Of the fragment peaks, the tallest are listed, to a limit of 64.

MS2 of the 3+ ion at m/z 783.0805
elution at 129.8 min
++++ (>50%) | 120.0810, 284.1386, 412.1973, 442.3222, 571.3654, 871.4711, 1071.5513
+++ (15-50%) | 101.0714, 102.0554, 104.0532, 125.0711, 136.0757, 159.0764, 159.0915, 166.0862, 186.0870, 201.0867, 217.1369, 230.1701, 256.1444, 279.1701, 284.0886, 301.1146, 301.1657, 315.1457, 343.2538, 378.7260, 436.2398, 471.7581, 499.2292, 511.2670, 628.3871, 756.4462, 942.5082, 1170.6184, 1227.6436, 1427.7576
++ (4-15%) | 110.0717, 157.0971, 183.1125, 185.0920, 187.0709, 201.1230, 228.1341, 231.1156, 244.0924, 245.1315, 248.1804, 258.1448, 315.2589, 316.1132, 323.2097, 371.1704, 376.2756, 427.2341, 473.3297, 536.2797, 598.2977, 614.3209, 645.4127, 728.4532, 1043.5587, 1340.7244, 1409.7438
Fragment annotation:
immonium Q	101.0714
immonium E	102.0554
immonium M	104.0532
immonium F	120.0810
internal-VG	157.0971
internal-EG-CO	159.0764
immonium W	159.0915
y1	166.0862
internal-LS-H2O	183.1125
internal-SP	185.0920
internal-GQ	186.0870
internal-EG	187.0709
internal-AE	201.0867
internal-LS	201.1230
internal-ML-CO	217.1369
internal-QV	228.1341
whole tag	230.1701
internal-VM	231.1156
internal-QD	244.0924
internal-ML	245.1315
internal-PW-CO	256.1444
internal-GLS	258.1448
y2	279.1701
internal-PW	284.1386
internal-GQD	301.1146
internal-WQ	315.1457
a1	315.2589
internal-DAE	316.1132
b1	343.2538
internal-SPW	371.1704
internal-PWQ	412.1973
b2	442.3222
internal-SPWQ	499.2292
internal-PWQV	511.2670
b3	571.3654
b4	628.3871
a5	728.4532
b5	756.4462
b6	871.4711
b7	942.5082
a8	1043.5587
b8	1071.5513
b9	1170.6184
b10	1227.6436
b11	1340.7244
b12-H2O	1409.7438
b12	1427.7576
Possible identities: {"[TMT6plex]-IVEGQDAEVGLSPWQVMLF": 0.99}
Modifications: a TMT 6/10/11-plex tag on the N-terminus | Formula: C105[13C]4H168N23[15N]O31S | Monoisotopic mass: 2346.2133 Da | Precursor mass error: +2.7 ppm | Intensity explained: 82% | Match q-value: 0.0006 | Protein: Prothrombin (F2, P00735) | Location: 367-385 | Residues the ladder does not order: P13-M17

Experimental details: Source species: Bos taurus. Conditions of this sample: material: serum. Proteins were subjected to digestion with trypsin. Recorded on Q Exactive.